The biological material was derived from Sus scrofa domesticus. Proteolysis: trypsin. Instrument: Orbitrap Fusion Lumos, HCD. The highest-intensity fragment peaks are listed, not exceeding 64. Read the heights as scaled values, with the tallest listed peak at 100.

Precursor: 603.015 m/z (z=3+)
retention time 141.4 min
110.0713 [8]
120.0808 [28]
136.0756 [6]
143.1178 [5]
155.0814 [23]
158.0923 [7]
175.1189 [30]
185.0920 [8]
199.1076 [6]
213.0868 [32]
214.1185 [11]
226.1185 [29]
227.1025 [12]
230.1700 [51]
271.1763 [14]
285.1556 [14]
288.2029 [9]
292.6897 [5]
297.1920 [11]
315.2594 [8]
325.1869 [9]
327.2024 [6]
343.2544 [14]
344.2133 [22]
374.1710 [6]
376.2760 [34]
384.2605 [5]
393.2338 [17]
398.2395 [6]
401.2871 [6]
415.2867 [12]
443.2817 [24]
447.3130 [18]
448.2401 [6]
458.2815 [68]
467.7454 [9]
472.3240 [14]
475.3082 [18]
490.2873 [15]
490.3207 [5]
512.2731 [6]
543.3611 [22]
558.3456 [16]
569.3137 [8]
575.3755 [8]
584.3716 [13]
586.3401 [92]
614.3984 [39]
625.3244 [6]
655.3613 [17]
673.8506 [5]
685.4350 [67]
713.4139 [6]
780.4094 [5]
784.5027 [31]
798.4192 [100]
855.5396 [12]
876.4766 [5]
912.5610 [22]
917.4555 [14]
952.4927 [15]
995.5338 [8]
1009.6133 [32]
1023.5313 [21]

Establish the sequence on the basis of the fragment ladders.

Precursor m/z = 603.015, charge = 3+, neutral mass = 1806.023 Da.

y-ion series, C-terminus onward, starting at 19.018 (water plus a proton):
y1 175.1189: +156.1011 = R
y2 288.2029: +113.0840 = L/I
y3 401.2871: +113.0842 = L/I
y4 472.3240: +71.0369 = A
y5 543.3611: +71.0371 = A
y6 614.3984: +71.0373 = A
y7 685.4350: +71.0366 = A
y8 784.5027: +99.0677 = V
y9 855.5396: +71.0369 = A
y10 912.5610: +57.0214 = G
y11 1009.6133: +97.0523 = P
Delta (MH+ - last y): 797.42 = an unread stretch

Start at 1.007 (a proton) and follow the b series from the N-terminus:
b1 343.2544: +342.2471 = L/I with the terminal +229.16
b2 458.2815: +115.0271 = D
b3 586.3401: +128.0586 = Q
b5 798.4192: +212.0791 = a gap consistent with D + P
b7 952.4927: +154.0735 = a gap consistent with G + P
b8 1023.5313: +71.0386 = A

Sequence with mass gaps: (tmt)-LDQ{212.0791}PGAVAAAALLR. I and L are not distinguished.

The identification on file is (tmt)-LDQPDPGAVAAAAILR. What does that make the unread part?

PD weighs 212.080, for the gap of 212.0791.
Calculated mass 1806.020 Da; observed 1806.023 Da.

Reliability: 99%
Explained peaks: 798.4192 is b5+ | 586.3401 is b3+ | 458.2815 is b2+ | 685.4350 is y7+ | 230.1700 is whole tag | 614.3984 is y6+ | 213.0868 is internal PD | 1009.6133 is y11+ | 784.5027 is y8+ | 175.1189 is y1+ | 226.1185 is internal QP | 155.0814 is internal PG | 912.5610 is y10+ | 543.3611 is y5+ | 1023.5313 is b8+ | 558.3456 is a3+ | 952.4927 is b7+ | 472.3240 is y4+ | 271.1763 is y2-NH3+ | 343.2544 is b1+ | 285.1556 is internal AAAA | 855.5396 is y9+ | 214.1185 is internal AAA | 288.2029 is y2+ | 325.1869 is internal PGAV | 569.3137 is b3-NH3+ | 995.5338 is a8+ | 315.2594 is a1+ | 185.0920 is internal PD-CO | 158.0923 is y1-NH3+ | 401.2871 is y3+ | 327.2024 is internal AAAI | 384.2605 is y3-NH3+ | 780.4094 is b5-H2O+